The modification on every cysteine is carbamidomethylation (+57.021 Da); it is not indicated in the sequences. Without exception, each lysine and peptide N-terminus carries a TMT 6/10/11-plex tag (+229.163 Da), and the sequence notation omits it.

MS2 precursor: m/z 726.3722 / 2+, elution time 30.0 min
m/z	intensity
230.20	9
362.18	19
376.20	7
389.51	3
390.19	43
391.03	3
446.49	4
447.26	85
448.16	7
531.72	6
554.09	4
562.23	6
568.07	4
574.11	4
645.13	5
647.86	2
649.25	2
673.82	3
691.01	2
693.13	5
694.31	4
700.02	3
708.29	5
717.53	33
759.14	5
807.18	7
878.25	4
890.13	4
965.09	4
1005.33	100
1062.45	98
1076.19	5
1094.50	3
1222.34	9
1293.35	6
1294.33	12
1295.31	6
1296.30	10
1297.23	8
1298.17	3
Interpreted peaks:
ion	m/z
y1	376.20
y2	447.26
y3	562.23
y4	693.13
y5	807.18
y6	878.25
y8	1062.45
y8 2+	531.72
b1	390.19
b3	574.11
b4	645.13
b5	759.14
b6	890.13
b7	1005.33
b8	1076.19
a1	362.18
precursor-H2O 2+	717.53
b1 13C	391.03
y2 13C	448.16
Suggested sequence: CPSANMDAK
Est. probability: 0.99
Modified residues: only the fixed ones | Formula: C54[13C]8H104N14[15N]2O19S2 | Monoisotopic mass: 1450.7314 Da | Precursor error: -1.1 ppm | Cleavages seen: 7 of 8

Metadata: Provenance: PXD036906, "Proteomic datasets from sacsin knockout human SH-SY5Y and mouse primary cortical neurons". Taxon: Mus musculus. Protease used: trypsin. Fragmentation: CID. MS2 resolution: low (0.5 m/z tolerance).